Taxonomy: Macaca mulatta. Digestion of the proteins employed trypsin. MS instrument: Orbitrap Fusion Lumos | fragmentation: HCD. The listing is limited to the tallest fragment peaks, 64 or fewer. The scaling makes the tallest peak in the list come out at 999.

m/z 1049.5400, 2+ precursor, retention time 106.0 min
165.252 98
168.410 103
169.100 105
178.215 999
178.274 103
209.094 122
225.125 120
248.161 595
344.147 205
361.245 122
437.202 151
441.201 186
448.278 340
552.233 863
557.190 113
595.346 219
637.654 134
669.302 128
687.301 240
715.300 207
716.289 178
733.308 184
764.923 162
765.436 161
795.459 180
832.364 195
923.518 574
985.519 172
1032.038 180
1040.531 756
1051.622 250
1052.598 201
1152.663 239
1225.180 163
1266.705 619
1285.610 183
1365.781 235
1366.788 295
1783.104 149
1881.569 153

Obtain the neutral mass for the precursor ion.
It comes to 2097.065 Da, via (m/z − 1.00728) × 2.

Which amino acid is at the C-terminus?
That is lysine (K).

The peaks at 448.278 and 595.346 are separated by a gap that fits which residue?
With a residue mass of 147.068, phenylalanine (F) matches the gap of 147.068.

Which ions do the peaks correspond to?
248.161 is y2 +TK | 361.245 is y3 +I | 448.278 is y4 +S | 595.346 is y5 +F | 795.459 is y7 +SL | 923.518 is y9 +GA | 1051.622 is y10 +K | 1152.663 is y11 +T | 1266.705 is y12 +N | 1365.781 is y13 +V | 764.923 is y14 2+ +Y | 733.308 is b6 | 832.364 is b7 +V | 209.094 is b2-H2O | 437.202 is b4-H2O | 552.233 is b5-H2O | 715.300 is b6-H2O | 1285.610 is b12-H2O | 1040.531 is p-H2O 2+ | 344.147 is int. LDD | 441.201 is int. PLDD | 1366.788 is y13 isotope

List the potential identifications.
EPLDDYVNTKGASLFSITK (firm, 99%)

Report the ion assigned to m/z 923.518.
m/z 923.518 represents y9, namely the last 9 residues (GASLFSITK), charge 1+.

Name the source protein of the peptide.
Plasminogen (PLG, P12545), residues 20 to 38.

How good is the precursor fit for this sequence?
Compared with the calculated m/z (1049.5388), the error amounts to +1.2 ppm.